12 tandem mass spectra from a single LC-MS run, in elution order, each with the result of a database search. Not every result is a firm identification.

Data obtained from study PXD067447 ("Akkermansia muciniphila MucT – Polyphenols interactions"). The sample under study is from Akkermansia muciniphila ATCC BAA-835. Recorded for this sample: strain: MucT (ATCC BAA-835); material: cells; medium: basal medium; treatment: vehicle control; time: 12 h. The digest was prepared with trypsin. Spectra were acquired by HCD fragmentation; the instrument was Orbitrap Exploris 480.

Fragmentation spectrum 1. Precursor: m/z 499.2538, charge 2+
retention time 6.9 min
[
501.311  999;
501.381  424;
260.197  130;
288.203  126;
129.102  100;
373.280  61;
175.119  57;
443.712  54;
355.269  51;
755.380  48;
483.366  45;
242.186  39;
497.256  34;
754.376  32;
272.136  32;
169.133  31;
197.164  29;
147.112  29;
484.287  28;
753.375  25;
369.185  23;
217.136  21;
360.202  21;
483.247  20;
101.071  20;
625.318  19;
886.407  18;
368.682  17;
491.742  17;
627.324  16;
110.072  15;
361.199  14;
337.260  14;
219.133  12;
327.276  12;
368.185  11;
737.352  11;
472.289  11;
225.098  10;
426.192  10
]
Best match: LMQQHGQR
ID confidence: strong
Theoretical neutral mass: 996.4923 Da
Precursor error: +0.7 ppm
Bonds covered: 5 of 7
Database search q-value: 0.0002
Taxon: Akkermansia muciniphila
Residues the ladder does not order: L1-M2, G6-Q7
Peak annotations: 101.071 Q immonium, 110.072 H immonium, 175.119 y1, 217.136 a2, 360.202 y3, 368.682 y6-17^2, 483.247 b4-18, 497.256 y4, 625.318 y5, 753.375 y6

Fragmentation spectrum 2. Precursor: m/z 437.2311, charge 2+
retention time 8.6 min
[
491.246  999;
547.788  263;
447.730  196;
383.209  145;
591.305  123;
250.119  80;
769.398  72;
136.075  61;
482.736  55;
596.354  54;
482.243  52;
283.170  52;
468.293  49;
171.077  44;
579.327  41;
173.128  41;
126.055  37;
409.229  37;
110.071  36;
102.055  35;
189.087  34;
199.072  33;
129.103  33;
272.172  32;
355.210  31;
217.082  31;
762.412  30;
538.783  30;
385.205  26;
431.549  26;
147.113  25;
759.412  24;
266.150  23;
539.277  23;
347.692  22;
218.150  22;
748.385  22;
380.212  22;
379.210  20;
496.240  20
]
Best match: NYQLHAK
ID confidence: strong
Theoretical neutral mass: 872.4505 Da
Precursor error: -3.2 ppm
Bonds covered: 6 of 6
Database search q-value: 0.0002
Taxon: Akkermansia muciniphila
Residues the ladder does not order: none
Peak annotations: 110.071 H immonium, 129.103 y1-18, 136.075 Y immonium, 147.113 y1, 218.150 y2, 250.119 a2, 355.210 y3, 380.212 y6^2, 468.293 y4, 579.327 y5-17, 596.354 y5, 759.412 y6

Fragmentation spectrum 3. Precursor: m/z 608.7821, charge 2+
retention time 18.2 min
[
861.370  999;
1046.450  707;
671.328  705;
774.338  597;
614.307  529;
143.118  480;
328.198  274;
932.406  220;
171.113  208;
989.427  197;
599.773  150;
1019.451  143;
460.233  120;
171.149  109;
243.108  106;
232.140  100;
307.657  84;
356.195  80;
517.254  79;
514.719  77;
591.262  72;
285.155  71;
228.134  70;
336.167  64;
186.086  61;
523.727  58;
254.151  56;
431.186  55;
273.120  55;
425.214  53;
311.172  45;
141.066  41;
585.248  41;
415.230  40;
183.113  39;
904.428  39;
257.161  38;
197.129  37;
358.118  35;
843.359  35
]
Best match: GLGGASCGPGPMGR
ID confidence: very strong
Theoretical neutral mass: 1215.5489 Da
Precursor error: +0.6 ppm
Bonds covered: 10 of 13
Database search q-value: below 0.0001
Taxon: Akkermansia muciniphila
Residues the ladder does not order: G1-L2, P11-M12, G13-R14
Peak annotations: 143.118 a2, 171.113 b2, 186.086 GGA internal, 228.134 b3, 232.140 y2, 257.161 a4, 273.120 GGAS internal, 285.155 b4, 328.198 a5, 336.167 y7^2, 356.195 b5, 425.214 b6-18, 431.186 y9^2, 460.233 y4, 514.719 y12-18^2, 517.254 y5, 523.727 y12^2, 585.248 b8-18, 599.773 precursor-18^2, 614.307 y6, 671.328 y7, 774.338 y8, 843.359 y9-18, 861.370 y9, 932.406 y10, 989.427 y11, 1046.450 y12

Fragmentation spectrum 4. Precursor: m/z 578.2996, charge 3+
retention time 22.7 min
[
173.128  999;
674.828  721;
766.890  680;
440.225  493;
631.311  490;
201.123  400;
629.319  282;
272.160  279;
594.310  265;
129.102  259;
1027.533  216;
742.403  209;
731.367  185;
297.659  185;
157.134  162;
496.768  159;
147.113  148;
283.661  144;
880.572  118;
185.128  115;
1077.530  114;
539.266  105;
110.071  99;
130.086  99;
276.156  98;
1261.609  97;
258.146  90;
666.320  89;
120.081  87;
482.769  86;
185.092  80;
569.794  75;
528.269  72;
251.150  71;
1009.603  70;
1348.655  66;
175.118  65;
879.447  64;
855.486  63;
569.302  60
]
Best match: SIAISPSPFRETGNEK
ID confidence: strong
Theoretical neutral mass: 1731.8792 Da
Precursor error: -1.3 ppm
Bonds covered: 7 of 15
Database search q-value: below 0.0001
Taxon: Akkermansia muciniphila
Residues the ladder does not order: S1-I2, P6-S7, P8-N14
Peak annotations: 120.081 F immonium, 129.102 y1-18, 130.086 y1-17, 147.113 y1, 157.134 IA-28 internal, 173.128 a2, 185.092 SP internal, 185.128 IA internal, 201.123 b2, 258.146 y2-18, 272.160 b3, 276.156 y2, 539.266 y9^2, 631.311 y11^2, 666.320 y12-17^2, 674.828 y12^2, 731.367 y13^2, 766.890 y14^2, 1077.530 y9, 1261.609 y11, 1348.655 y12
Looks chimeric with: TRQAHIGDIITCHIR (3+), giving 175.118 y1, 528.269 y4, 594.310 b5, 629.319 y5, 742.403 y6, 855.486 y7, 879.447 b8, 1027.533 y9

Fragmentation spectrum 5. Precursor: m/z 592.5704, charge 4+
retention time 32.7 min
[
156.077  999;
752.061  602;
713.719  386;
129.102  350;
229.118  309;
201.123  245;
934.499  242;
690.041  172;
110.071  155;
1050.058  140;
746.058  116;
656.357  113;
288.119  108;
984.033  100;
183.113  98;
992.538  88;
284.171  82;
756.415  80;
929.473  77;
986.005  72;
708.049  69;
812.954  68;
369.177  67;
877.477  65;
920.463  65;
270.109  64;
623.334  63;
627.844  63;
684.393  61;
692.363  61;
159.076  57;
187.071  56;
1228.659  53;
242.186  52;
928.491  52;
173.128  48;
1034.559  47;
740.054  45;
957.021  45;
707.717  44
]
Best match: IDATVNELKEERDAVSSLLKH
ID confidence: very strong
Theoretical neutral mass: 2366.2442 Da
Precursor error: +3.5 ppm
Bonds covered: 13 of 20
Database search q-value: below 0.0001
Taxon: Akkermansia muciniphila
Residues the ladder does not order: E11-L18
Peak annotations: 110.071 H immonium, 156.077 y1, 159.076 DA-28 internal, 187.071 DA internal, 201.123 a2, 229.118 b2, 242.186 LK internal, 270.109 DAT-18 internal, 284.171 y2, 288.119 DAT internal, 623.334 y16^3, 627.844 y11^2, 656.357 y17^3, 690.041 y18^3, 692.363 y12^2, 713.719 y19^3, 752.061 y20^3, 756.415 y13^2, 812.954 y14^2, 877.477 y15^2, 920.463 b17-18^2, 934.499 y16^2, 984.033 y17^2, 986.005 b18^2, 1034.559 y18^2

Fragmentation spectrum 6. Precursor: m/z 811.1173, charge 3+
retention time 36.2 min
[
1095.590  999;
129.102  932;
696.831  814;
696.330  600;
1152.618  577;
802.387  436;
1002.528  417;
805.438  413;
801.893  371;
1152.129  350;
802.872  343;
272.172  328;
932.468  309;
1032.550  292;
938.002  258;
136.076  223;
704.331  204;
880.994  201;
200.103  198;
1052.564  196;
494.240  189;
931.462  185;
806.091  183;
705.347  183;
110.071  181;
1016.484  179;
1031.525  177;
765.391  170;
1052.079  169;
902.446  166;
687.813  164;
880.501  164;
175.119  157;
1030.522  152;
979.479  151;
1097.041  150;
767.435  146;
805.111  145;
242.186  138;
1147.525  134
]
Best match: KLSVEDNLLAILQTRKDMTSR
ID confidence: strong
Theoretical neutral mass: 2430.3264 Da
Precursor error: +1.5 ppm
Bonds covered: 8 of 20
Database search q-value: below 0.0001
Taxon: Akkermansia muciniphila
Residues the ladder does not order: N7-D17, M18-S20
Peak annotations: 175.119 y1, 242.186 b2, 494.240 y4, 805.111 precursor-18^3, 805.438 precursor-17^3, 880.501 y15^2, 938.002 y16^2, 1002.528 y17^2, 1052.079 y18^2, 1095.590 y19^2, 1152.129 y20^2

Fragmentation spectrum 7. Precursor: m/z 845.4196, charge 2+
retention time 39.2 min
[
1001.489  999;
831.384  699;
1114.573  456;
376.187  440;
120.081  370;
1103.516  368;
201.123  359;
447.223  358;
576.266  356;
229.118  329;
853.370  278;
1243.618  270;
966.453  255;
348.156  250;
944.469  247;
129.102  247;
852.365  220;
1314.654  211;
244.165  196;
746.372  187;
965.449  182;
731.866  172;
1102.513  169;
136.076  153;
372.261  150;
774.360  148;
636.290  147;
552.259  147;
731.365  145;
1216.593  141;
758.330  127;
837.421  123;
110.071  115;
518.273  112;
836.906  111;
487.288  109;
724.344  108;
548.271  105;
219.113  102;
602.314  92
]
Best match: DIFAELGLGGDDDKPK
ID confidence: very strong
Theoretical neutral mass: 1688.8257 Da
Precursor error: -0.6 ppm
Bonds covered: 12 of 15
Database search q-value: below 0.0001
Taxon: Akkermansia muciniphila
Residues the ladder does not order: D1-I2, G10-D11, P15-K16
Peak annotations: 120.081 F immonium, 129.102 y1-18, 201.123 a2, 219.113 FA internal, 229.118 b2, 244.165 y2, 348.156 FAE internal, 372.261 y3, 376.187 b3, 447.223 b4, 487.288 y4, 548.271 a5, 576.266 b5, 602.314 y5, 731.365 y14^2, 731.866 y14^2 iso1, 746.372 b7, 774.360 y7, 831.384 y8, 836.906 precursor-17^2, 944.469 y9, 1001.489 y10, 1114.573 y11, 1243.618 y12, 1314.654 y13
Looks chimeric with: GMDGLLHITDMSWGR (2+), giving 636.290 y5, 724.344 b7, 852.365 y7, 965.449 y8, 1102.513 y9

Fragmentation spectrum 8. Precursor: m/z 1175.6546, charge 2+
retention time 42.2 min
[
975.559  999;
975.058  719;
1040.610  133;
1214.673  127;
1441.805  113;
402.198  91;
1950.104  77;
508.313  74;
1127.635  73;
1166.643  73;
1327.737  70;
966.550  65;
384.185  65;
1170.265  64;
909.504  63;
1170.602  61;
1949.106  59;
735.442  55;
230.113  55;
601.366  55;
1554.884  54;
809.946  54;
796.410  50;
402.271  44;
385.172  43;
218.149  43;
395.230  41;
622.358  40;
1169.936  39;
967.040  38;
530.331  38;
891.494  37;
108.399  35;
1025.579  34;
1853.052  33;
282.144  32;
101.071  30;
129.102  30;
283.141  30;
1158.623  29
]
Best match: QTATPPSLINLSSPQTLAQAIAK
ID confidence: very strong
Theoretical neutral mass: 2349.2904 Da
Precursor error: +1.8 ppm
Bonds covered: 12 of 22
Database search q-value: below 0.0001
Taxon: Akkermansia muciniphila
Residues the ladder does not order: Q1-T2, P5-L8, N10-L11, P14-L17, A20-I21, A22-K23
Peak annotations: 101.071 a1, 129.102 y1-18, 218.149 y2, 230.113 b2, 282.144 PPS internal, 283.141 b3-18, 384.185 b4-18, 385.172 b4-17, 395.230 PPSL internal, 402.198 b4, 402.271 y4, 508.313 PPSLI internal, 530.331 y5, 601.366 y6, 622.358 PPSLIN internal, 891.494 b9-18, 909.504 b9, 966.550 y19-17^2, 975.058 y19^2, 975.559 y19^2 iso1, 1025.579 y20^2, 1040.610 y10, 1127.635 y11, 1166.643 precursor-18^2, 1214.673 y12, 1441.805 y14, 1554.884 y15, 1949.106 y19, 1950.104 y19 iso1

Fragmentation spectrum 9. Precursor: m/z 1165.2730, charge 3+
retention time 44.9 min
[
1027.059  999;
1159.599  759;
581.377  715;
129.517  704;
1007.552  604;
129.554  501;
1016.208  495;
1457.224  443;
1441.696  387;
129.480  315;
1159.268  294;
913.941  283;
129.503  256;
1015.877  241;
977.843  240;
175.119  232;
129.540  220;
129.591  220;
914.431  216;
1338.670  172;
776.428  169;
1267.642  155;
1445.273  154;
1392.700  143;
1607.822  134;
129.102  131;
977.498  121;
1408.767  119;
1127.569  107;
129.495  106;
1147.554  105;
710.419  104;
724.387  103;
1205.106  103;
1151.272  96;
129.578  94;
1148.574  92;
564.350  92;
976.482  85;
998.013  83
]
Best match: YVADRMKWLYDNRDLIGGLEFVEEPPVLR
ID confidence: strong
Theoretical neutral mass: 3492.7864 Da
Precursor error: +3.1 ppm
Bonds covered: 7 of 28
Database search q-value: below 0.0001
Taxon: Akkermansia muciniphila
Residues the ladder does not order: Y1-R5, M6-D11, N12-D14, L15-E20, F21-E23, P25-L28
Peak annotations: 175.119 y1, 564.350 y5-17, 581.377 y5, 710.419 y6, 913.941 b14^2, 1027.059 y18^2, 1159.268 precursor-18^3, 1159.599 precursor-17^3, 1205.106 b20^2, 1392.700 b23^2, 1441.696 b11, 1445.273 y24^2, 1457.224 b24^2, 1607.822 y27-17^2

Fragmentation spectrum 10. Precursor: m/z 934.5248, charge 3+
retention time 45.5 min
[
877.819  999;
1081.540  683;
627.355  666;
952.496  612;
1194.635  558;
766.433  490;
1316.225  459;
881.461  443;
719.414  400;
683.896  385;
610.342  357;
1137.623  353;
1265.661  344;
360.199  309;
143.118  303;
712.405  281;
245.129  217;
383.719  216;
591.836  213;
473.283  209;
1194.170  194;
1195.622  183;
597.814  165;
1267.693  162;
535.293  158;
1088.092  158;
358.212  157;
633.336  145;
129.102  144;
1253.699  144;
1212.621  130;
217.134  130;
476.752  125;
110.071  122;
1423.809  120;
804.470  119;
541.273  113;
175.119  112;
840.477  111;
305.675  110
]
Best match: GIPFIVNNRIDLALALEADGVHIGQR
ID confidence: very strong
Theoretical neutral mass: 2800.5348 Da
Precursor error: +6.3 ppm
Bonds covered: 16 of 25
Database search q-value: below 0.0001
Taxon: Akkermansia muciniphila
Residues the ladder does not order: G1-I2, N7-A13, G20-V21, G24-Q25
Peak annotations: 110.071 H immonium, 143.118 a2, 175.119 y1, 217.134 PF-28 internal, 245.129 PF internal, 305.675 y5^2, 358.212 IPF internal, 360.199 y3, 383.719 y7^2, 473.283 y4, 476.752 y9^2, 541.273 y10^2, 597.814 y11^2, 610.342 y5, 633.336 y12^2, 712.405 b13^2, 766.433 y7, 804.470 b15^2, 877.819 y24^3, 881.461 y8, 952.496 y9, 1081.540 y10, 1088.092 y20^2, 1137.623 y21^2, 1194.170 y22^2, 1194.635 y11, 1265.661 y12, 1267.693 y23^2, 1316.225 y24^2, 1423.809 b13

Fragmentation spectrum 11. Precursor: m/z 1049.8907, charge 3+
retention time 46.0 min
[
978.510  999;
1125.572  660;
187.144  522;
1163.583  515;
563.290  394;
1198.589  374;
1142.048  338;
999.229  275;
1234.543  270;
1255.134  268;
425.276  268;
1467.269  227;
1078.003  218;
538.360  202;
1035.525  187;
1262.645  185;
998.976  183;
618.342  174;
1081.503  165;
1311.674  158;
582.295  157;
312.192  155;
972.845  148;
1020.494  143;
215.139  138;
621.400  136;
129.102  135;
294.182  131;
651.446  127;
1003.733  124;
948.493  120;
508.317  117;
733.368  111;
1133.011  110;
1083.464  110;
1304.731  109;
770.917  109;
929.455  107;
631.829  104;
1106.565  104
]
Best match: TIPTLLIIKDGEIMDTMVGASSKDAIMQR
ID confidence: very strong
Theoretical neutral mass: 3146.6389 Da
Precursor error: +3.6 ppm
Bonds covered: 15 of 28
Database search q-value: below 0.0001
Taxon: Akkermansia muciniphila
Residues the ladder does not order: T1-I2, T4-L5, G11-M17, S22-K23, A25-R29
Peak annotations: 187.144 a2, 215.139 b2, 294.182 b3-18, 312.192 b3, 425.276 IPTL internal, 508.317 b5-18, 538.360 PTLLI internal, 582.295 y11^2, 618.342 y5, 621.400 b6-18, 631.829 y12^2, 651.446 PTLLII internal, 733.368 y6, 948.493 y8, 978.510 y27^3, 1020.494 y19^2, 1035.525 y9, 1078.003 y20^2, 1106.565 y10, 1142.048 y21^2, 1163.583 y11, 1198.589 y22^2, 1255.134 y23^2, 1262.645 y12, 1311.674 y24^2, 1467.269 y27^2

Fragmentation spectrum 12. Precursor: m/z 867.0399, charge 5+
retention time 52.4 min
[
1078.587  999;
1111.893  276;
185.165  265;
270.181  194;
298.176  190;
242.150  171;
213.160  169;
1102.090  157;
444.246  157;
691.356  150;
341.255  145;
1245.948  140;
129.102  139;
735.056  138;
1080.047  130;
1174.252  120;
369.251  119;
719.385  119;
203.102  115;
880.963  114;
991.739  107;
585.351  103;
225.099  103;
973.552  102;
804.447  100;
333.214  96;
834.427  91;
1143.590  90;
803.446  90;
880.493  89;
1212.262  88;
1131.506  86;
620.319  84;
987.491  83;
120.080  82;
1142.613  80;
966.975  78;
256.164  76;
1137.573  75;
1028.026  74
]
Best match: IVGVVETNWPDEARSFAAADPLTDKIGQNVADFLAADMKR
ID confidence: weak
Peak annotations: 120.080 F immonium, 185.165 a2, 213.160 b2, 256.164 VGV internal, 270.181 b3, 341.255 a4, 369.251 b4, 620.319 y5, 691.356 y6, 735.056 y20^3, 804.447 y7, 1102.090 y20^2, 1111.893 y31^3, 1137.573 y10